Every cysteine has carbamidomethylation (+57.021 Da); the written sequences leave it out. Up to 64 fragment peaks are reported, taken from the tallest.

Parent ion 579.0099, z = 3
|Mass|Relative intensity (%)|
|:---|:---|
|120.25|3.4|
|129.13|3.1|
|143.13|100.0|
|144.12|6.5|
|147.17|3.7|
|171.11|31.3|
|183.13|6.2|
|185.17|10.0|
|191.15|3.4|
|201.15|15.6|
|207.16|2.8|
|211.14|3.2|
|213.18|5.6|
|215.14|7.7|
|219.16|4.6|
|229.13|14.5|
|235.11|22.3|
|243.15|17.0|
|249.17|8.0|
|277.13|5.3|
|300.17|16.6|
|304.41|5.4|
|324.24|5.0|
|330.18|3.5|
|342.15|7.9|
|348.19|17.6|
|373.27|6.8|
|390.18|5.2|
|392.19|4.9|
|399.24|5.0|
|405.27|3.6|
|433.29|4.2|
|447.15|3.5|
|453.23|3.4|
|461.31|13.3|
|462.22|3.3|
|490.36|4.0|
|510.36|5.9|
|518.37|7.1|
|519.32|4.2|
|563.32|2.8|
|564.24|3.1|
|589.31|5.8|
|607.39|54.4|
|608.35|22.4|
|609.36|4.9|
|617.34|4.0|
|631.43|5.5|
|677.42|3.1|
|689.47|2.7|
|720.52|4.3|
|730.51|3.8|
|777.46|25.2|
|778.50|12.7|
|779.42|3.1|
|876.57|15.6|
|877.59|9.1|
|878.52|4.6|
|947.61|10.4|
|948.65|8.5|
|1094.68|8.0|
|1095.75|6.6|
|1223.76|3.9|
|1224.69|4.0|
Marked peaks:
y1 +K: 147.17
y3 +LL: 373.27
y4 +H: 510.36
y5 +P: 607.39
y6 +I: 720.52
y7 +G: 777.46
y8 +V: 876.57
y9 +A: 947.61
y10 +F: 1094.68
y11 +E: 1223.76
b2 +GI: 171.11
b3 +E: 300.17
b4 +V: 399.24
y1-H2O: 129.13
y2-NH3: 243.15
a2: 143.13
y5 13C: 608.35
y7 13C: 778.50
y8 13C: 877.59
y10 13C: 1095.75
Candidates: {"GIEVIEFAVGIPHLLK": "99%"}
Theoretical neutral mass: 1734.0080 Da; Backbone bonds with an ion: 13 of 15; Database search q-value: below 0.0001; Stretches of unproven order: G1-I2

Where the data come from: The sample was sourced from Mycolicibacterium smegmatis. Recorded for this sample: material: whole cells; medium: Middlebrook 7H9; time: mid-exponential phase (OD600 0.8); genotype: wild type. Digestion was done with trypsin. What were the spectra measured on? Orbitrap Fusion. Fragments were measured at unit resolution, so match them within 0.5 m/z.